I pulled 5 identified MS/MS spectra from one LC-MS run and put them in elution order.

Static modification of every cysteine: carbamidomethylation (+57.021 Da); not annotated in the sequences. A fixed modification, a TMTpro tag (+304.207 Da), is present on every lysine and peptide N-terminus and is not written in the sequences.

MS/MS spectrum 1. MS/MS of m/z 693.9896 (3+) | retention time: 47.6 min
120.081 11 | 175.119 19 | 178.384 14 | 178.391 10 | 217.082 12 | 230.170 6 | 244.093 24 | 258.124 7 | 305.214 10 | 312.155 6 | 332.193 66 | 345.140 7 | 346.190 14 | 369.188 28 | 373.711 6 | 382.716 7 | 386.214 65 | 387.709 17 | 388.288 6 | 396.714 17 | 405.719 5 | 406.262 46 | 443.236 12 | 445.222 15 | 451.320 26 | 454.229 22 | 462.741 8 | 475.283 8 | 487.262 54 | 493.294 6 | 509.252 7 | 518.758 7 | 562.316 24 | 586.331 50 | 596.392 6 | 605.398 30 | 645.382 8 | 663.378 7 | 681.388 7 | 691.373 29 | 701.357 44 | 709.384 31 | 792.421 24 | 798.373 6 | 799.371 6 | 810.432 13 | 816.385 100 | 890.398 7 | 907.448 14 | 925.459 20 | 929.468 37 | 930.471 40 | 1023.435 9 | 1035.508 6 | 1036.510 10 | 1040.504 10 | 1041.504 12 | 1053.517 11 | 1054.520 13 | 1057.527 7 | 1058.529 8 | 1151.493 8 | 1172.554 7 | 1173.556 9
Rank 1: TSS(ph)FTDQLDDVTPNR
Reliability: highly likely
Other contenders: TS(ph)SFTDQLDDVTPNR (less likely)
Positional isomers that this scan does not fully resolve.
Modified residues: phosphorylation on S3; Formula: C78[13C]7H136N21[15N]2O35P; Theoretical neutral mass: 2078.9482 Da
What each peak is under the best match:
120.081 11 (F immonium) | 175.119 19 (y1+) | 178.384 14 (unknown) | 178.391 10 (unknown) | 217.082 12 (TD internal) | 230.170 6 (unknown) | 244.093 24 (DQ internal) | 258.124 7 (unknown) | 305.214 10 (whole tag) | 312.155 6 (unknown) | 332.193 66 (unknown) | 345.140 7 (TDQ internal) | 346.190 14 (unknown) | 369.188 28 (y3-NH3+) | 373.711 6 (unknown) | 382.716 7 (unknown) | 386.214 65 (y3+) | 387.709 17 (unknown) | 388.288 6 (unknown) | 396.714 17 (unknown) | 405.719 5 (unknown) | 406.262 46 (b1+) | 443.236 12 (unknown) | 445.222 15 (unknown) | 451.320 26 (unknown) | 454.229 22 (unknown) | 462.741 8 (unknown) | 475.283 8 (b2-H2O+) | 487.262 54 (y4+) | 493.294 6 (b2+) | 509.252 7 (unknown) | 518.758 7 (unknown) | 562.316 24 (b3-H3PO4+) | 586.331 50 (y5+) | 596.392 6 (unknown) | 605.398 30 (unknown) | 645.382 8 (unknown) | 663.378 7 (unknown) | 681.388 7 (unknown) | 691.373 29 (unknown) | 701.357 44 (y6+) | 709.384 31 (b4-H3PO4+) | 792.421 24 (unknown) | 798.373 6 (y7-H2O+) | 799.371 6 (unknown) | 810.432 13 (b5-H3PO4+) | 816.385 100 (y7+) | 890.398 7 (b5-H2O+) | 907.448 14 (unknown) | 925.459 20 (b6-H3PO4+) | 929.468 37 (y8+) | 930.471 40 (y8+ isotope) | 1023.435 9 (b6+) | 1035.508 6 (unknown) | 1036.510 10 (unknown) | 1040.504 10 (y9-NH3+) | 1041.504 12 (y9-NH3+ isotope) | 1053.517 11 (b7-H3PO4+) | 1054.520 13 (b7-H3PO4+ isotope) | 1057.527 7 (y9+) | 1058.529 8 (y9+ isotope) | 1151.493 8 (b7+) | 1172.554 7 (y10+) | 1173.556 9 (y10+ isotope)

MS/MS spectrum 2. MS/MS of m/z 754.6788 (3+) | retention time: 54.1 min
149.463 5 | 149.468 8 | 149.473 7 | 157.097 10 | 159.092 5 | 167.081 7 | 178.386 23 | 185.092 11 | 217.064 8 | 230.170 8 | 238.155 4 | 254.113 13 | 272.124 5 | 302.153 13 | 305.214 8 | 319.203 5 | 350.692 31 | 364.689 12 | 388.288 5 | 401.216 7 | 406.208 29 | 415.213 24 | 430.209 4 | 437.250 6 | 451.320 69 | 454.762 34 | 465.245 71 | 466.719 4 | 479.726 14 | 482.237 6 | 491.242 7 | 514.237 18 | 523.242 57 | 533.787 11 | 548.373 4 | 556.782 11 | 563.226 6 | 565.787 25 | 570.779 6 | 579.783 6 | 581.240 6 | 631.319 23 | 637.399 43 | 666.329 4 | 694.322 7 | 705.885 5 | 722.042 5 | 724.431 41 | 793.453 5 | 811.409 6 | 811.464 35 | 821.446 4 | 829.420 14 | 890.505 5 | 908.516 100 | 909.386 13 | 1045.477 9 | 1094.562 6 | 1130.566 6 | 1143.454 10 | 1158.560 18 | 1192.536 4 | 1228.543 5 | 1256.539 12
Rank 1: CPS(ph)PTM(ox)S(ph)LPSSWK
Reliability: highly likely
Other contenders: none found
Modified residues: phosphorylation on S3, oxidation on M6 and phosphorylation on S7; Formula: C80[13C]14H152N18[15N]4O33P2S2; Theoretical neutral mass: 2261.0160 Da
What each peak is:
149.463 5 (unknown) | 149.468 8 (unknown) | 149.473 7 (unknown) | 157.097 10 (PS-CO internal) | 159.092 5 (W immonium) | 167.081 7 (PS-H2O internal) | 178.386 23 (unknown) | 185.092 11 (PS internal) | 217.064 8 (unknown) | 230.170 8 (unknown) | 238.155 4 (unknown) | 254.113 13 (PSS-H2O internal) | 272.124 5 (PSS internal) | 302.153 13 (unknown) | 305.214 8 (whole tag) | 319.203 5 (y2++) | 350.692 31 (unknown) | 364.689 12 (unknown) | 388.288 5 (unknown) | 401.216 7 (unknown) | 406.208 29 (unknown) | 415.213 24 (unknown) | 430.209 4 (unknown) | 437.250 6 (a1+) | 451.320 69 (y1+) | 454.762 34 (y5++) | 465.245 71 (b1+) | 466.719 4 (unknown) | 479.726 14 (unknown) | 482.237 6 (unknown) | 491.242 7 (unknown) | 514.237 18 (unknown) | 523.242 57 (unknown) | 533.787 11 (unknown) | 548.373 4 (unknown) | 556.782 11 (unknown) | 563.226 6 (unknown) | 565.787 25 (unknown) | 570.779 6 (unknown) | 579.783 6 (unknown) | 581.240 6 (unknown) | 631.319 23 (b3-H3PO4+) | 637.399 43 (y2+) | 666.329 4 (unknown) | 694.322 7 (unknown) | 705.885 5 (unknown) | 722.042 5 (unknown) | 724.431 41 (y3+) | 793.453 5 (y4-H2O+) | 811.409 6 (unknown) | 811.464 35 (y4+) | 821.446 4 (unknown) | 829.420 14 (b5-H3PO4+) | 890.505 5 (y5-H2O+) | 908.516 100 (y5+) | 909.386 13 (b5-H2O+) | 1045.477 9 (unknown) | 1094.562 6 (unknown) | 1130.566 6 (unknown) | 1143.454 10 (b7-H3PO4+) | 1158.560 18 (unknown) | 1192.536 4 (unknown) | 1228.543 5 (unknown) | 1256.539 12 (b8-H3PO4+)

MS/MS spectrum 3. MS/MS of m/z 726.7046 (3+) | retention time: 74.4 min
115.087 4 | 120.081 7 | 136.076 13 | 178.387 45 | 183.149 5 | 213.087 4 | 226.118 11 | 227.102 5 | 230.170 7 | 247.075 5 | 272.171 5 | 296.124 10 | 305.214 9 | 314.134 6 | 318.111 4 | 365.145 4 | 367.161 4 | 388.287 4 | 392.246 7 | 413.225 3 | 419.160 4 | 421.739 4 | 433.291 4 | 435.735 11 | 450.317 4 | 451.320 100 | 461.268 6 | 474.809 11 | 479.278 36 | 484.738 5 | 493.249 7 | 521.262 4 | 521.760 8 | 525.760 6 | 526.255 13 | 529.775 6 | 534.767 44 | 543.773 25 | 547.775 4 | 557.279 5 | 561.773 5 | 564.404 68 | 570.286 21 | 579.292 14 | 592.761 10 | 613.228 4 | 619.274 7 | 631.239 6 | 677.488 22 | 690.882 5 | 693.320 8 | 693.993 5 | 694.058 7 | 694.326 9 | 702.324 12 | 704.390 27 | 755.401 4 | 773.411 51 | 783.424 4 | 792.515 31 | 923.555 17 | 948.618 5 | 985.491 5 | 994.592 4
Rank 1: SSPQS(ph)PDTAMDLLK
Reliability: almost certain
Other contenders: none found
Modified residues: phosphorylation on S5; Formula: C78[13C]14H155N18[15N]4O33PS; Theoretical neutral mass: 2177.0936 Da; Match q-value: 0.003
What each peak is:
115.087 4 (unknown) | 120.081 7 (unknown) | 136.076 13 (unknown) | 178.387 45 (unknown) | 183.149 5 (unknown) | 213.087 4 (PD internal) | 226.118 11 (PQ internal) | 227.102 5 (unknown) | 230.170 7 (unknown) | 247.075 5 (MD internal) | 272.171 5 (unknown) | 296.124 10 (PDT-H2O internal) | 305.214 9 (whole tag) | 314.134 6 (PDT internal) | 318.111 4 (AMD internal) | 365.145 4 (unknown) | 367.161 4 (unknown) | 388.287 4 (unknown) | 392.246 7 (b1+) | 413.225 3 (unknown) | 419.160 4 (DTAM internal) | 421.739 4 (unknown) | 433.291 4 (unknown) | 435.735 11 (unknown) | 450.317 4 (unknown) | 451.320 100 (y1+) | 461.268 6 (b2-H2O+) | 474.809 11 (unknown) | 479.278 36 (b2+) | 484.738 5 (unknown) | 493.249 7 (unknown) | 521.262 4 (unknown) | 521.760 8 (unknown) | 525.760 6 (unknown) | 526.255 13 (unknown) | 529.775 6 (unknown) | 534.767 44 (unknown) | 543.773 25 (unknown) | 547.775 4 (unknown) | 557.279 5 (unknown) | 561.773 5 (unknown) | 564.404 68 (y2+) | 570.286 21 (unknown) | 579.292 14 (unknown) | 592.761 10 (unknown) | 613.228 4 (unknown) | 619.274 7 (unknown) | 631.239 6 (PDTAMD internal) | 677.488 22 (y3+) | 690.882 5 (unknown) | 693.320 8 (unknown) | 693.993 5 (unknown) | 694.058 7 (unknown) | 694.326 9 (unknown) | 702.324 12 (unknown) | 704.390 27 (b4+) | 755.401 4 (unknown) | 773.411 51 (b5-H3PO4+) | 783.424 4 (unknown) | 792.515 31 (y4+) | 923.555 17 (y5+) | 948.618 5 (unknown) | 985.491 5 (b7-H3PO4+) | 994.592 4 (y6+)

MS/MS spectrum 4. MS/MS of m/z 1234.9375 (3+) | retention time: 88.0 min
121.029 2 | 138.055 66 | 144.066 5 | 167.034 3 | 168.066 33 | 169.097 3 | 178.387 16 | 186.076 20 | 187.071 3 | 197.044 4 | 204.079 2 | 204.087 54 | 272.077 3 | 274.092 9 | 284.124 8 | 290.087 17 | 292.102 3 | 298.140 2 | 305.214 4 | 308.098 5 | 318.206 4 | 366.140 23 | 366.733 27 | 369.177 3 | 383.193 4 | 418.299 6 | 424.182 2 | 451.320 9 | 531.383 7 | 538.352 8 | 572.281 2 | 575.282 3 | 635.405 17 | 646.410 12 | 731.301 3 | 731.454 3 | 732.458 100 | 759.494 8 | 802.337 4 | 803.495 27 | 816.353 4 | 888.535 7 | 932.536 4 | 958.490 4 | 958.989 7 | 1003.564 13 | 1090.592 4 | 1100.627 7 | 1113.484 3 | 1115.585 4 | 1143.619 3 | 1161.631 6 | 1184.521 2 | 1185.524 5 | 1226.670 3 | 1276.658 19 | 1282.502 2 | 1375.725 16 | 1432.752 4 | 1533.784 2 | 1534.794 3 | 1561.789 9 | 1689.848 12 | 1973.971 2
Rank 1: LIDLEDSADVGEQPGEVGYSGS(ph)PAEAPPSK
Reliability: highly likely
Other contenders: LIDLEDSADVGEQPGEVGYS(ph)GSPAEAPPSK (less likely)
Positional isomers that this scan does not fully resolve.
Modified residues: phosphorylation on S22; Formula: C145[13C]14H251N34[15N]4O60P; Theoretical neutral mass: 3701.7846 Da
What each peak is under the best match:
121.029 2 (unknown) | 138.055 66 (unknown) | 144.066 5 (unknown) | 167.034 3 (unknown) | 168.066 33 (unknown) | 169.097 3 (PA internal) | 178.387 16 (unknown) | 186.076 20 (unknown) | 187.071 3 (AD internal) | 197.044 4 (unknown) | 204.079 2 (unknown) | 204.087 54 (unknown) | 272.077 3 (unknown) | 274.092 9 (unknown) | 284.124 8 (PGE internal) | 290.087 17 (unknown) | 292.102 3 (unknown) | 298.140 2 (PAE internal) | 305.214 4 (whole tag) | 308.098 5 (unknown) | 318.206 4 (y3++) | 366.140 23 (unknown) | 366.733 27 (y4++) | 369.177 3 (PAEA internal) | 383.193 4 (PGEV internal) | 418.299 6 (b1+) | 424.182 2 (unknown) | 451.320 9 (y1+) | 531.383 7 (b2+) | 538.352 8 (y2+) | 572.281 2 (unknown) | 575.282 3 (unknown) | 635.405 17 (y3+) | 646.410 12 (b3+) | 731.301 3 (unknown) | 731.454 3 (unknown) | 732.458 100 (y4+) | 759.494 8 (b4+) | 802.337 4 (unknown) | 803.495 27 (y5+) | 816.353 4 (unknown) | 888.535 7 (b5+) | 932.536 4 (y6+) | 958.490 4 (y17-H3PO4++) | 958.989 7 (y17-H3PO4++ isotope) | 1003.564 13 (b6+) | 1090.592 4 (b7+) | 1100.627 7 (y8+) | 1113.484 3 (unknown) | 1115.585 4 (unknown) | 1143.619 3 (b8-H2O+) | 1161.631 6 (b8+) | 1184.521 2 (unknown) | 1185.524 5 (unknown) | 1226.670 3 (y10-H3PO4+) | 1276.658 19 (b9+) | 1282.502 2 (unknown) | 1375.725 16 (b10+) | 1432.752 4 (b11+) | 1533.784 2 (y13-H3PO4+) | 1534.794 3 (y13-H3PO4+ isotope) | 1561.789 9 (b12+) | 1689.848 12 (b13+) | 1973.971 2 (unknown)

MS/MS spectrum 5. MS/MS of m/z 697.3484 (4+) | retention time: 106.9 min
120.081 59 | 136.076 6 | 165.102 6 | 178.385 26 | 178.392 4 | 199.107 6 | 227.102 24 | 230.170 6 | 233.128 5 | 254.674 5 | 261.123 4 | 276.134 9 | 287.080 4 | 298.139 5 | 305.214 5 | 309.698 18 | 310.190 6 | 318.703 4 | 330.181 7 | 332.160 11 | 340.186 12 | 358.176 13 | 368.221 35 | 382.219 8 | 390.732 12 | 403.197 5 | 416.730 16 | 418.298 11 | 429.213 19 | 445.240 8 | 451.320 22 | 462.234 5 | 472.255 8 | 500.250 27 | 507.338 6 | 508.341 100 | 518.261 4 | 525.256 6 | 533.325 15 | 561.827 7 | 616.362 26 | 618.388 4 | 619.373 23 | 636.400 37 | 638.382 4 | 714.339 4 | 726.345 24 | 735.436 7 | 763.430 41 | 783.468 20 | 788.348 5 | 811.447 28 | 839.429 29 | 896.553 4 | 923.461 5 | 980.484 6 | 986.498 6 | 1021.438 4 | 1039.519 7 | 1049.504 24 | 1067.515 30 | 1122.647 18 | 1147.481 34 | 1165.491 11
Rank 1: LDT(ph)FCGSPPYAAPELFQGK
Reliability: almost certain
Other contenders: none found
Modified residues: phosphorylation on T3; Formula: C112[13C]14H191N24[15N]4O38PS; Theoretical neutral mass: 2785.3684 Da
What each peak is:
120.081 59 (F immonium) | 136.076 6 (Y immonium) | 165.102 6 (unknown) | 178.385 26 (unknown) | 178.392 4 (unknown) | 199.107 6 (PE-CO internal) | 227.102 24 (PE internal) | 230.170 6 (unknown) | 233.128 5 (PY-CO internal) | 254.674 5 (y2++) | 261.123 4 (PY internal) | 276.134 9 (FQ internal) | 287.080 4 (unknown) | 298.139 5 (APE internal) | 305.214 5 (whole tag) | 309.698 18 (unknown) | 310.190 6 (y3-NH3++) | 318.703 4 (y3++) | 330.181 7 (unknown) | 332.160 11 (PYA internal) | 340.186 12 (PEL internal) | 358.176 13 (PPY internal) | 368.221 35 (unknown) | 382.219 8 (unknown) | 390.732 12 (unknown) | 403.197 5 (PYAA internal) | 416.730 16 (unknown) | 418.298 11 (b1+) | 429.213 19 (PPYA internal) | 445.240 8 (unknown) | 451.320 22 (y1+) | 462.234 5 (unknown) | 472.255 8 (unknown) | 500.250 27 (PPYAA internal) | 507.338 6 (unknown) | 508.341 100 (y2+) | 518.261 4 (ELFQ internal) | 525.256 6 (unknown) | 533.325 15 (b2+) | 561.827 7 (y7++) | 616.362 26 (b3-H3PO4+) | 618.388 4 (y3-H2O+) | 619.373 23 (y3-NH3+) | 636.400 37 (y3+) | 638.382 4 (unknown) | 714.339 4 (b3+) | 726.345 24 (unknown) | 735.436 7 (unknown) | 763.430 41 (b4-H3PO4+) | 783.468 20 (y4+) | 788.348 5 (unknown) | 811.447 28 (y12++) | 839.429 29 (unknown) | 896.553 4 (y5+) | 923.461 5 (b5-H3PO4+) | 980.484 6 (b6-H3PO4+) | 986.498 6 (unknown) | 1021.438 4 (b5+) | 1039.519 7 (unknown) | 1049.504 24 (unknown) | 1067.515 30 (b7-H3PO4+) | 1122.647 18 (y7+) | 1147.481 34 (b7-H2O+) | 1165.491 11 (b7+)

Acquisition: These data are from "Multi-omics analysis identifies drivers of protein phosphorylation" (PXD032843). The sample comes from Mus musculus. Sample conditions: strain: Collaborative Cross strains (mixed in multiplex); material: kidney; treatment: fasted 6 hours; extract: Fe-NTA phosphopeptide enrichment; multiplexed samples: male and female mice of 58 Collaborative Cross strains plus pooled reference. Cleaved with trypsin. How were the ions fragmented? By HCD.